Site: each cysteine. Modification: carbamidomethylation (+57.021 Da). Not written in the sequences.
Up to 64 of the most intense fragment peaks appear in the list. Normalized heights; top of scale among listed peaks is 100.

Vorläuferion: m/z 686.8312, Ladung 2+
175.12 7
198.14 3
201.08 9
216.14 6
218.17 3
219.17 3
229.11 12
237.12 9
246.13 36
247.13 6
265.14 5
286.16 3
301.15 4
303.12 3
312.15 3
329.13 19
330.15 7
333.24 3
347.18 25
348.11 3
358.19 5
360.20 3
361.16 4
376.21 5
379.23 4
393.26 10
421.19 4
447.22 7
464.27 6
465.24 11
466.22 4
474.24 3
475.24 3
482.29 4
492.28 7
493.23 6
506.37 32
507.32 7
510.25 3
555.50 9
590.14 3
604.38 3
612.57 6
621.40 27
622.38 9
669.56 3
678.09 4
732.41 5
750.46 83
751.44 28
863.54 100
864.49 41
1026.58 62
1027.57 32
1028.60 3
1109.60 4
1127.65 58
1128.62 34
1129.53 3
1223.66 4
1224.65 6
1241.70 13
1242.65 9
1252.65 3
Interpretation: MNTYIEDIFAR
Probability: 0.99
Modifications: none; Elemental formula: C61H93N15O19S; Precursor error: -1.0 ppm; Explained intensity: 81%; Bond coverage: 9 of 10
Labelled peaks:
y7: 863.54
y6: 750.46
y8: 1026.58
y9: 1127.65
y7 iso1: 864.49
b2 or y2: 246.13
y9 iso1: 1128.62
y8 iso1: 1027.57
y4: 506.37
y6 iso1: 751.44
y5: 621.40
b3: 347.18
b3-H2O: 329.13
y10: 1241.70
b2-NH3: 229.11
y3: 393.26
y9-H2O++: 555.50
y5 iso1: 622.38
y10 iso1: 1242.65
y4 iso1: 507.32
y1: 175.12
b4-H2O: 492.28
y10-NH3: 1224.65
y6-H2O: 732.41
y10-H2O: 1223.66
a4: 482.29
a2: 218.17
y5-NH3: 604.38
b4: 510.25

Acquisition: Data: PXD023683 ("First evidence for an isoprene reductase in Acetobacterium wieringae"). The sample: organism: enrichment culture (Acetobacterium wieringae and Comamonas sp.); material: cells; medium: H2/bicarbonate minimal medium; treatment: isoprene; time: 10 days. Protease used: trypsin. Fragmentation: HCD; instrument: Orbitrap Fusion Lumos. Expect fragment mass errors of up to 0.5 m/z.